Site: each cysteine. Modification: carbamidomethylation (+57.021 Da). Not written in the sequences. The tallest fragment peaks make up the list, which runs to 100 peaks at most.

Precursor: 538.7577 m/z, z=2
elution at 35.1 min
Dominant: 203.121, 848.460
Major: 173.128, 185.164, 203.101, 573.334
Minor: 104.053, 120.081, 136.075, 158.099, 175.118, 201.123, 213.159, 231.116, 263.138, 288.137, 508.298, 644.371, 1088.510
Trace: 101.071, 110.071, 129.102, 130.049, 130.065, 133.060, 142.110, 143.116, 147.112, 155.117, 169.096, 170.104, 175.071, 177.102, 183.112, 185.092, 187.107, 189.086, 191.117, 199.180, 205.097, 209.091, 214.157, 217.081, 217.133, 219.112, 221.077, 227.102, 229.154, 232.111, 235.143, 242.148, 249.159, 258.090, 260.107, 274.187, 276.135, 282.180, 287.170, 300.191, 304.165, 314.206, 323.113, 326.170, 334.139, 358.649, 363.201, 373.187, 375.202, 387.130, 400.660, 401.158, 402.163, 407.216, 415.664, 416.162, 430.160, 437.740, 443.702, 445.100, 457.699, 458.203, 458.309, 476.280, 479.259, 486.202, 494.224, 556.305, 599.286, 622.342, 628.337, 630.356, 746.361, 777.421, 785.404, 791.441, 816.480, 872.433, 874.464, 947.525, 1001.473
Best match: CPEVLFQPS
Match confidence: 55%
Alternative assignments: anything else [45%]
Identified fragments: 101.071 = immonium Q; 120.081 = immonium F; 185.092 = y(2)-H2O; 203.101 = y(2); 258.090 = b(2); 387.130 = b(3); 458.203 = a(4); 486.202 = b(4); 599.286 = b(5); 746.361 = b(6)

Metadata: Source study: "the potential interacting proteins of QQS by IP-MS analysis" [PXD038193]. The sample is from Arabidopsis thaliana. Experimental condition: material: anthers; time: flower stage 12-15; genotype: wild type; extract: anti-FLAG immunoprecipitation. Enzyme: trypsin. The measurements used LTQ as the mass spectrometer and HCD for fragmentation.